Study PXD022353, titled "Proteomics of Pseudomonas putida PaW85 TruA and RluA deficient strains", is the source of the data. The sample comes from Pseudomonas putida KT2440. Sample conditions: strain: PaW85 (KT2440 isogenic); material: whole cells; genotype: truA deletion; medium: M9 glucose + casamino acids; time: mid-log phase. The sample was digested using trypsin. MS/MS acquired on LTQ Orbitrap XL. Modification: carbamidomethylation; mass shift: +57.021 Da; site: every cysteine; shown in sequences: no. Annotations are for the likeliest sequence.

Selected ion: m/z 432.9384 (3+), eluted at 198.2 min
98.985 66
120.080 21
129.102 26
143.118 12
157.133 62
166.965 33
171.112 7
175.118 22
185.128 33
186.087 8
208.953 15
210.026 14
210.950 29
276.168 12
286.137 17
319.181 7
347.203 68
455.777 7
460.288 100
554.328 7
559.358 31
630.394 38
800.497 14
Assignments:
mz,ion
175.118,y(1)
276.168,y(2)
347.203,y(3)
460.288,y(4)
559.358,y(5)
630.394,y(6)
800.497,y(8)
185.128,b(2)
554.328,b(6)
455.777,y(9)-H2O^2+
157.133,a(2)
143.118,GL-CO internal
171.112,GL internal
186.087,QG internal
Best hit: ALLAQGLAVLATR, probability 0.99
Elemental formula: C58H105N17O16; Theoretical neutral mass: 1295.7925 Da; Mass error: +0.7 ppm; Matched intensity: 65%; Bonds covered: 9 of 12; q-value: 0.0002; Protein: Glycosyl transferase, group 2 family protein (PP_1793, Q88LY3); Protein positions: 112-124; Species: Pseudomonas putida; Observed mass: 1295.793 Da; Order not shown by the fragments: A1-L2, L3-Q5